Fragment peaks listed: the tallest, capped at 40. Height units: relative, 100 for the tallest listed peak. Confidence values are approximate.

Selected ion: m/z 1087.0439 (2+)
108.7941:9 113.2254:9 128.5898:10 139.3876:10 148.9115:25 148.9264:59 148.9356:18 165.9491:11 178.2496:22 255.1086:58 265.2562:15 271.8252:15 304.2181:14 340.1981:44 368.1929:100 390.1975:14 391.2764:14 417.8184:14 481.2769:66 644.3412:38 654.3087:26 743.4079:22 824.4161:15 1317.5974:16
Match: [Delta:H(2)C(2)]-GGNLLYVLASDNLYTYNEK (0.40)
Precursor neutral mass: 2172.073 Da
Interpreted peaks: 255.1086: b(3); 340.1981: a(4); 368.1929: b(4); 390.1975: y(3); 481.2769: b(5); 644.3412: b(6); 654.3087: y(5); 743.4079: b(7); 1317.5974: y(11)

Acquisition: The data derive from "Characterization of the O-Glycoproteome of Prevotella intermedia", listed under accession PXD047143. Sample: Prevotella intermedia ATCC 25611 = DSM 20706. Sample details: strain: ATCC 25611. Proteins were subjected to digestion with trypsin. MS/MS acquired on Orbitrap Fusion Lumos.